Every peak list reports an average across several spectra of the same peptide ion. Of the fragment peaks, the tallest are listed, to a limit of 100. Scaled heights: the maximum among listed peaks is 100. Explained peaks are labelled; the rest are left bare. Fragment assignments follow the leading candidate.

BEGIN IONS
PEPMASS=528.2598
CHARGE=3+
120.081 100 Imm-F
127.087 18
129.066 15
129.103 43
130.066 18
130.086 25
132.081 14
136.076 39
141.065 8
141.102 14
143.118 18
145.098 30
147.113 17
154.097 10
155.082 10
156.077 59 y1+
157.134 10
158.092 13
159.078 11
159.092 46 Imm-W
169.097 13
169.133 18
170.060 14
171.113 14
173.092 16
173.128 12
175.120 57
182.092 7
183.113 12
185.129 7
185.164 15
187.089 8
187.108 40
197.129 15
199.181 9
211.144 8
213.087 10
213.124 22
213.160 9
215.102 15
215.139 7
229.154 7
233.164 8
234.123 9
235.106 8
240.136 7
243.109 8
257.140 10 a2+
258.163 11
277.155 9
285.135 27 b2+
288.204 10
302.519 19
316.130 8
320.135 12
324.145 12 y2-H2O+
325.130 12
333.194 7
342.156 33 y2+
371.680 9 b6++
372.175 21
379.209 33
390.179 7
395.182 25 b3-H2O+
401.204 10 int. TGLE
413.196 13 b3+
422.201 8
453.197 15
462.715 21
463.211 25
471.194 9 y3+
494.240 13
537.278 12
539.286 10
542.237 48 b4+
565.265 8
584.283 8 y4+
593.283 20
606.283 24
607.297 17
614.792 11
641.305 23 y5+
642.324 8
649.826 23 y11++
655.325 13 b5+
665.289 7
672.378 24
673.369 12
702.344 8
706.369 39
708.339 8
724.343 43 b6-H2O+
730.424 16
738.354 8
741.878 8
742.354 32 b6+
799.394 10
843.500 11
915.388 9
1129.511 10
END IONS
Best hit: HFQELSVTGLEWH [very high]
Elemental formula: C73H103N19O21 | Matched intensity: 31% | Cleavages seen: 10 of 12

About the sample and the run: The origin of the sample is Escherichia coli. Fragmented using HCD.